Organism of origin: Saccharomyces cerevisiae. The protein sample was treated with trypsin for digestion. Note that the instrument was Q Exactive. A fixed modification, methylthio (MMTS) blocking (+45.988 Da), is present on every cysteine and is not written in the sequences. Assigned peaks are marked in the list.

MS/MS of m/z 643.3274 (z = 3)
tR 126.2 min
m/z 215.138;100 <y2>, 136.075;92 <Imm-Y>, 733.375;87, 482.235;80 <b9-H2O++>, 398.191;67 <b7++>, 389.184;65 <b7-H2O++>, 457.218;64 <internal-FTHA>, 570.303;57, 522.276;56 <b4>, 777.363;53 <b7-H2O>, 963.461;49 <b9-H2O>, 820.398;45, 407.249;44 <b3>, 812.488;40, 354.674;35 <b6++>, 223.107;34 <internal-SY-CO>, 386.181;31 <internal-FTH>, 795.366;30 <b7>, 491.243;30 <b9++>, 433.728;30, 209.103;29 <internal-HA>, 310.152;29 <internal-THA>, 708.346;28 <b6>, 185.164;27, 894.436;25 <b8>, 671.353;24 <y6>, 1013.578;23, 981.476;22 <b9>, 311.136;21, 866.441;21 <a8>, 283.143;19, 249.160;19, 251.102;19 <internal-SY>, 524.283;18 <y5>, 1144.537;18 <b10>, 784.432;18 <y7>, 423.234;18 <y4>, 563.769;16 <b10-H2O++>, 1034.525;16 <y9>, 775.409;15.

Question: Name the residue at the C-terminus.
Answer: The residue is valine (V).

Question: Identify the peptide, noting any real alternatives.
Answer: {"RLHN[+0.9840]GESVSYLFTHAPV": "confident"}

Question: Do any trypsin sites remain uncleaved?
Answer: missed=1; after R1.

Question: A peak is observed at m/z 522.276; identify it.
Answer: That peak, m/z 522.276, is b4: the first 4 residues (RLHN), charge 1+.

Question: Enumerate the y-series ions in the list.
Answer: y2, y4, y5, y6, y7 and y9.